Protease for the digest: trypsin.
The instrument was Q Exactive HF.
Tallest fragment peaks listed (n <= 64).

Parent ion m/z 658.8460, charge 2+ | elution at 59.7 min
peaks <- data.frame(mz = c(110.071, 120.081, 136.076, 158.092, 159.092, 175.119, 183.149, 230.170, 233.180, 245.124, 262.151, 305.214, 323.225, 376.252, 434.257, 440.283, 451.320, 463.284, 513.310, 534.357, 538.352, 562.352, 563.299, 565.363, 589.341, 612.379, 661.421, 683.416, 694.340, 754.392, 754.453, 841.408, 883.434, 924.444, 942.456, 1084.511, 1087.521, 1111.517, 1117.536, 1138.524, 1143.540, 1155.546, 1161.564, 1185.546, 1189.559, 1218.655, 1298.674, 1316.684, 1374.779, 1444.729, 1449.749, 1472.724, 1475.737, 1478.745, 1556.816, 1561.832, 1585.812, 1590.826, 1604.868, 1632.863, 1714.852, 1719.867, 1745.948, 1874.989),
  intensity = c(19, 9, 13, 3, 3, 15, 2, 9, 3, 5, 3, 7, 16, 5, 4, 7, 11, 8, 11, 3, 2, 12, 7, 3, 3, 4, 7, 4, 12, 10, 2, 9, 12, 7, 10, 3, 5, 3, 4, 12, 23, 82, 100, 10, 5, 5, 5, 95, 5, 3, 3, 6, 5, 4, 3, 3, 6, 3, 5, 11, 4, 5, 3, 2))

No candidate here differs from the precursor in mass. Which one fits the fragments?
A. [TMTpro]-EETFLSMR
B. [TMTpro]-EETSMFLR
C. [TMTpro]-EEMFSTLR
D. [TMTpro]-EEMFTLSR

The answer is D, [TMTpro]-EEMFTLSR. Matches (b and y ions) = 5 for A, 5 for B, 7 for C and 9 for D.

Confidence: very strong, 99%
Fragment annotation:
p	1316.684
y1	175.119
b3	694.340
y7	883.434
y6	754.392
b5	942.456
immonium F	120.081
b4	841.408
cleaved tag	305.214
b5-18	924.444
b2	563.299
y2-17	245.124
b1	434.257
y1-17	158.092
y2	262.151